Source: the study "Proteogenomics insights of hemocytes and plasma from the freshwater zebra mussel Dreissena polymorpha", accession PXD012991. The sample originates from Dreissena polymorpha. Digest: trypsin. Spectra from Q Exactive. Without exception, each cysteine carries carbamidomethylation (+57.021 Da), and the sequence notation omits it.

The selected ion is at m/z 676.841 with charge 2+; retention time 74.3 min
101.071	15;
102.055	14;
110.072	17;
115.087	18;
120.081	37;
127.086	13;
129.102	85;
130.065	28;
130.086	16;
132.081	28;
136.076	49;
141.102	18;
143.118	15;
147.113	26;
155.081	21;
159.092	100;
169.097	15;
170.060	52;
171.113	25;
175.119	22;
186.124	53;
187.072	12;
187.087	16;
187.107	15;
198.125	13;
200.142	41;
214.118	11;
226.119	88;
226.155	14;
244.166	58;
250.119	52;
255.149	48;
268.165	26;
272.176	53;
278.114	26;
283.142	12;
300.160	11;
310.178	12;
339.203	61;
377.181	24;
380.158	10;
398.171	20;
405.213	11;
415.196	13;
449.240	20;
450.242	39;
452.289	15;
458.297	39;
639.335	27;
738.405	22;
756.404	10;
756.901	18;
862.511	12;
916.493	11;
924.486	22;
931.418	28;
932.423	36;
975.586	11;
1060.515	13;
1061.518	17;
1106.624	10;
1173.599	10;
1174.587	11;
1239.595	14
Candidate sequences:
- IGEEWVTDLYK - 99%
Mods: none
Chemical formula: C63H93N13O20
Monoisotopic mass: 1351.6660 Da
Bond coverage: 8 of 10
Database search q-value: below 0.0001
Observed mass: 1351.667 Da
Peak labels: 102.055 imm E; 129.102 y1-H2O; 130.086 y1-NH3; 136.076 imm Y; 143.118 a2; 147.113 y1; 159.092 imm W; 171.113 b2; 300.160 b3; 310.178 y2; 639.335 y5; 738.405 y6; 924.486 y7; 1239.595 y10